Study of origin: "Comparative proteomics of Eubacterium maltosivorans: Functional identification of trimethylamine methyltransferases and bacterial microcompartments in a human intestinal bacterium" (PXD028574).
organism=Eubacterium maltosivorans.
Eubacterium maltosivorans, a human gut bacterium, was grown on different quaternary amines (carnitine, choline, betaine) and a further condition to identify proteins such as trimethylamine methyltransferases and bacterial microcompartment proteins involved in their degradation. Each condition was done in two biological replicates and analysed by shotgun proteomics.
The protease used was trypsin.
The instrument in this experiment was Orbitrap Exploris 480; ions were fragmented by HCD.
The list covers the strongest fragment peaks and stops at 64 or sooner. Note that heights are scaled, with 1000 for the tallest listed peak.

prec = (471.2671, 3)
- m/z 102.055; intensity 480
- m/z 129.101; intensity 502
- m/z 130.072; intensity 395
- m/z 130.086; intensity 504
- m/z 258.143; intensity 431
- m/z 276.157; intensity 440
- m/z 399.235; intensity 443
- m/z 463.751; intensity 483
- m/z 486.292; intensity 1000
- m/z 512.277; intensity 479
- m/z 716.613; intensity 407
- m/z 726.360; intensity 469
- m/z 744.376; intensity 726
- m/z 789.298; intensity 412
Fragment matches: 276.157 y2, 486.292 y4, 744.376 y6, 399.235 b7^2+, 463.751 b8^2+, 512.277 b9^2+, 129.101 y1-18, 130.086 y1-17, 258.143 y2-18, 726.360 y6-18, 102.055 imm E
Best candidate: KRVVGQEEPIEK
Probability correct: 90%
Monoisotopic mass: 1410.7831 Da; Intensity explained: 83%; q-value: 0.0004; Protein: Chaperone protein ClpB (clpB, A0A4P9C3N4); Taxon: Eubacterium maltosivorans; Observed mass: 1410.779 Da